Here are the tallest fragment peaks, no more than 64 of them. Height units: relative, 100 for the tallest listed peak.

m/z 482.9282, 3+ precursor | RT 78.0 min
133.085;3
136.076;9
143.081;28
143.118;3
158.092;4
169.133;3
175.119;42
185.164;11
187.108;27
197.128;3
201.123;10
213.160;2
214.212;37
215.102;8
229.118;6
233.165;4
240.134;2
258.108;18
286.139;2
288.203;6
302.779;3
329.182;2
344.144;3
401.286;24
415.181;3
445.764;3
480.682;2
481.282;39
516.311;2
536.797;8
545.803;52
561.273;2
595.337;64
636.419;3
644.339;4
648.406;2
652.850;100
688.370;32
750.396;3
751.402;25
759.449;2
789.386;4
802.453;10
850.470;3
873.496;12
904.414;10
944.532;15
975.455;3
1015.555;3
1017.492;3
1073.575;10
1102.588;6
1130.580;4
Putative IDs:
  AADVEAAFRDLLR | very strong
Theoretical neutral mass: 1445.7627 Da
Precursor mass error: +0.1 ppm
Intensity explained: 77%
Bond coverage: 10 of 12
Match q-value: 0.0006
Neutral mass: 1445.763 Da
Order not fixed by the main ion series: A7-R9
Explained peaks:
143.08 b2
158.09 y1-NH3
175.12 y1
187.11 int(DV-CO)
201.12 int(VE-CO)
215.10 int(DV)
229.12 int(VE)
258.11 b3
286.14 int(ADV)
288.20 y2
344.14 int(DVE)
401.29 y3
415.18 int(ADVE)
445.76 y7++
481.28 y8++
516.31 y4
536.80 y9-H2O++
545.80 y9++
595.34 y10++
644.34 y11-NH3++
652.85 y11++
688.37 y12++
802.45 y6-NH3
873.50 y7-NH3
944.53 y8-NH3
1073.58 y9-NH3

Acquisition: Protease for the digest: trypsin. For these measurements the instrument was Q Exactive.